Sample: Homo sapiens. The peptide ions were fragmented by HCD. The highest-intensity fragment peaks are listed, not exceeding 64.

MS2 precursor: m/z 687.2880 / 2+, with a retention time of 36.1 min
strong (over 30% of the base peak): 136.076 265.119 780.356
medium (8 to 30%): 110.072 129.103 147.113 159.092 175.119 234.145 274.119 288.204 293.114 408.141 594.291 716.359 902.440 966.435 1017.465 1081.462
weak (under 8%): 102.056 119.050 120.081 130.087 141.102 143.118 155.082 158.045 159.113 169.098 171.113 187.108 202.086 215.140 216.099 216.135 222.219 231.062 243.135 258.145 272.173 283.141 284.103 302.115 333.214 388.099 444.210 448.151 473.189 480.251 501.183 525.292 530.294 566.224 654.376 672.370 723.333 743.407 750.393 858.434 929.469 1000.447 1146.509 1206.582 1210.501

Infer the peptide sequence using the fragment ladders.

Precursor m/z 687.2880, charge 2+, neutral mass 1372.561 Da.

y series, C-terminal end first, starting from the mass of water plus a proton (19.018):
y1 147.113: +128.095 = K
y2 234.145: +87.032 = S
y3 333.214: +99.069 = V
y4 480.251: +147.037 = M(+15.99)
y5 594.291: +114.040 = N
y6 723.333: +129.042 = E
y7 780.356: +57.023 = G
y8 966.435: +186.079 = W
y9 1081.462: +115.027 = D
y10 1210.501: +129.039 = E
Intact peptide (MH+) less the final y ion: 163.07 = Y

b series (read from the N-terminus; start 1.007, a proton):
b2 293.114: +292.107 = a gap consistent with E + Y
b3 408.141: +115.027 = D

Peptide match YEDWGENM(+15.99)VSK; calc. mass 1372.561 Da.

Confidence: confident
Peak identities:
immonium E	102.056
y1-H2O	129.103
y1-NH3	130.087
immonium Y	136.076
y1	147.113
immonium W	159.092
int(VS-CO)	159.113
int(VS-H2O)	169.098
int(VS)	187.108
y2-H2O	216.135
y2	234.145
a2	265.119
int(DW-CO)	274.119
b2	293.114
int(DW)	302.115
y3	333.214
b3	408.141
int(GENM(+15.99))	448.151
y4	480.251
y5-CH4SO	530.294
y5	594.291
y7-CH4SO	716.359
y6	723.333
y7	780.356
y8-CH4SO	902.440
y8	966.435
y9-CH4SO	1017.465
y9	1081.462
y10-CH4SO	1146.509
y10	1210.501